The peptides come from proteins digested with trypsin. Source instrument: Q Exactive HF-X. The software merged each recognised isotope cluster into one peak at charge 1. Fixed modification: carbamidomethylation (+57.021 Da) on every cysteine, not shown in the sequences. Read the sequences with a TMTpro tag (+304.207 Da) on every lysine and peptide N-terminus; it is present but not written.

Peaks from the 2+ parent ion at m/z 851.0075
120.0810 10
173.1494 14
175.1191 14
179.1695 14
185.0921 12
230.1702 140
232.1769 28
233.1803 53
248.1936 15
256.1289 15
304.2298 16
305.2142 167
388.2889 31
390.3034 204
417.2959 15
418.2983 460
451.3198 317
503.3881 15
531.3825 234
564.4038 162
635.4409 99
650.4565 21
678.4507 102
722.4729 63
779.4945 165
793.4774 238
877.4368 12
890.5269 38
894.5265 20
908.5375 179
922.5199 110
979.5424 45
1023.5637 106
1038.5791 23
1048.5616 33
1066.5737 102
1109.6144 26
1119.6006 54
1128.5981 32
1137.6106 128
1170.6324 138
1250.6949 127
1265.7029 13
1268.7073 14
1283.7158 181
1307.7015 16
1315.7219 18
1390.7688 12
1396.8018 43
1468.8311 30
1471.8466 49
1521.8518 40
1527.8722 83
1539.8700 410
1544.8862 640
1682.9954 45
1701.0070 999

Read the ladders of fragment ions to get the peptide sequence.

Precursor m/z = 851.0075, charge = 2+, neutral mass = 1700.000 Da.

y ions, from the C-terminus, starting at water plus a proton (19.018):
y1 451.3198: +432.3020 = K(+304.21)
y2 564.4038: +113.0840 = L/I
y3 635.4409: +71.0371 = A
y4 722.4729: +87.0320 = S
y5 779.4945: +57.0216 = G
y6 908.5375: +129.0430 = E
y7 1023.5637: +115.0262 = D
y8 1170.6324: +147.0687 = F
y9 1283.7158: +113.0834 = L/I
Last y ion to MH+: 417.29 = L/I with the terminal +304.21

With a proton (1.007) as the starting point, the b ladder from the N-terminus reads:
b1 418.2983: +417.2910 = L/I with the terminal +304.21
b2 531.3825: +113.0842 = L/I
b3 678.4507: +147.0682 = F
b4 793.4774: +115.0267 = D
b5 922.5199: +129.0425 = E
b6 979.5424: +57.0225 = G
b7 1066.5737: +87.0313 = S
b8 1137.6106: +71.0369 = A
b9 1250.6949: +113.0843 = L/I
Between the last b ion and the whole peptide (MH+ - H2O): 432.30 = K(+304.21)

The peptide comes out as ILFDEGSALK, calculated mass 1700.001 Da. The ladders do not distinguish L from I.

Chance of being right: 0.99
Fragment ions: 451.3198: y1+, 564.4038: y2+, 635.4409: y3+, 722.4729: y4+, 779.4945: y5+, 908.5375: y6+, 1023.5637: y7+, 1170.6324: y8+, 1283.7158: y9+, 418.2983: b1+, 531.3825: b2+, 678.4507: b3+, 793.4774: b4+, 922.5199: b5+, 979.5424: b6+, 1066.5737: b7+, 1137.6106: b8+, 1250.6949: b9+, 890.5269: y6-H2O+, 1265.7029: y9-H2O+, 1048.5616: b7-H2O+, 1119.6006: b8-H2O+, 390.3034: a1+, 503.3881: a2+, 650.4565: a3+, 894.5265: a5+, 1038.5791: a7+, 1109.6144: a8+, 1701.0070: precursor+, 120.0810: Imm-F, 305.2142: whole tag